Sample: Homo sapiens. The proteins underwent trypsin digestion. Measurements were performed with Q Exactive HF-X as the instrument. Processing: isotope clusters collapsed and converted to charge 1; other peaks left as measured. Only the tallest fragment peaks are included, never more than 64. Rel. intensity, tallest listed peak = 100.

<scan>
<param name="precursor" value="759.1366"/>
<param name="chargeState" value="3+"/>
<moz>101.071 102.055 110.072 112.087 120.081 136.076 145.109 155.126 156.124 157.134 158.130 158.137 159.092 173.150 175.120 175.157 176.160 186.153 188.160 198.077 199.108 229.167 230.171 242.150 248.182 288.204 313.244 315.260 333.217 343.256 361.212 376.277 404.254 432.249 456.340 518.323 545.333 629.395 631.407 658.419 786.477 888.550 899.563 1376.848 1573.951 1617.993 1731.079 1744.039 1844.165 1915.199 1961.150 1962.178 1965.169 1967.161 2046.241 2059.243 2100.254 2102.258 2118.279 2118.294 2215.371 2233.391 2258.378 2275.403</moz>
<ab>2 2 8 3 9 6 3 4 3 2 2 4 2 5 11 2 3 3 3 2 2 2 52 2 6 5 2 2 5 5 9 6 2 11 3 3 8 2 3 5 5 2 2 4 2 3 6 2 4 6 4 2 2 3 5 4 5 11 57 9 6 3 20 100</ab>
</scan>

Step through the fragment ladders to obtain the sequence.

Charge 3+ and m/z 759.1366 put the neutral mass of the precursor at 2274.388 Da.

y fragments, read from the C-terminus, starting with one water and one proton (19.018):
y1 175.120: +156.102 = R
y? 888.550: +713.430 = residues left unassigned
y? 1376.848: +488.298 = possibly K(+229.16) + M
y? 1617.993: +241.145 = possibly L/I + Q
y? 1731.079: +113.086 = L/I
y? 1844.165: +113.086 = L/I
y? 1915.199: +71.034 = A
Between the last y ion and the whole peptide (MH+): 360.20 = M with the terminal +229.16

We read the b series from the N-terminus, starting from a proton (1.007):
b1 361.212: +360.205 = M with the terminal +229.16
b2 432.249: +71.037 = A
b3 545.333: +113.084 = L/I
b4 658.419: +113.086 = L/I
b5 786.477: +128.058 = Q
b6 899.563: +113.086 = L/I
b? 1744.039: +844.476 = residues left unassigned
What remains between the final b ion and the whole peptide (MH+, less water)? 513.35 = possibly K(+229.16) + R

Given the precursor mass, the b ion at 1744.039 and the y ion at 888.550 break bonds that are 356.19 apart: residues left unassigned
Given the precursor mass, the b ion at 1744.039 and the y ion at 175.120 break bonds that are 357.24 apart: K(+229.16)

These steps get as far as (tmt)-MALLQL[488.298 Da][356.19 Da]K(tmt)R, leaving the gaps open. Mass does not tell L from I, so L stands for either.

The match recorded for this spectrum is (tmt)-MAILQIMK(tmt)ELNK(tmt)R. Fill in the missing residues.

Gap 488.298 -> MK(tmt) (488.298)
Gap 356.19 -> ELN (356.170)
Calculated mass 2274.389 Da; observed 2274.388 Da.

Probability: 0.99
Assigned peaks:
| m/z | ion |
|---|---|
| 101.071 | imm. Q |
| 102.055 | imm. E |
| 112.087 | imm. R-NH3 |
| 175.120 | y1 |
| 230.171 | whole tag |
| 333.217 | a1 |
| 361.212 | b1 |
| 404.254 | a2 |
| 432.249 | b2 |
| 545.333 | b3 |
| 629.395 | y3-NH3 |
| 658.419 | b4 |
| 786.477 | b5 |
| 888.550 | y5 |
| 899.563 | b6 |
| 1376.848 | y7 |
| 1617.993 | y9 |
| 1731.079 | y10 |
| 1744.039 | b11 |
| 1844.165 | y11 |
| 1915.199 | y12 |
| 2275.403 | prec |